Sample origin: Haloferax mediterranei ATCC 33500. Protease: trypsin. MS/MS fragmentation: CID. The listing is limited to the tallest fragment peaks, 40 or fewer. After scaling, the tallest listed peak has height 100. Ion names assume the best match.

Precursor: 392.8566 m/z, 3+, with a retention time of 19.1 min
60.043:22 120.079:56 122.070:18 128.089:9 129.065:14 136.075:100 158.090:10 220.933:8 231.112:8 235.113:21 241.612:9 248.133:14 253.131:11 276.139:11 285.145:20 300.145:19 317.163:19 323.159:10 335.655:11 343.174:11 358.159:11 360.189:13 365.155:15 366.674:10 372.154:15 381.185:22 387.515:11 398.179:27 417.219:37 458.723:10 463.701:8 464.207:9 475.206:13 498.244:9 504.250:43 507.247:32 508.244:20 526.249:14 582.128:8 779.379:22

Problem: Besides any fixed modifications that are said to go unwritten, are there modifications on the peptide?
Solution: Nope.

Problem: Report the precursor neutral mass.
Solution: 1175.548 Da, i.e. (m/z − 1.00728) × 3.

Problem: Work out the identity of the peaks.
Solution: 417.219 [y4]; 504.250 [y5]; 779.379 [y7]; 458.723 [y8++]; 507.247 [y9++]; 398.179 [b3]; 526.249 [b4]; 158.090 [y1-NH3]; 343.174 [y3-NH3]; 317.163 [y6-H2O++]; 381.185 [y7-H2O++]; 498.244 [y9-H2O++]; 372.154 [b6-NH3++]; 60.043 [immonium S]; 120.079 [immonium F]; 136.075 [immonium Y]

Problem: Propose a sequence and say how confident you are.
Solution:
1. YPHQFSGGQR (99%)

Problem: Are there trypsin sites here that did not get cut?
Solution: Missed cleavages: none.

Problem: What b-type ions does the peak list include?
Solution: b3 and b4.

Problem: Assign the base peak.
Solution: For m/z 136.075, the assignment is immonium Y: the immonium ion of tyrosine.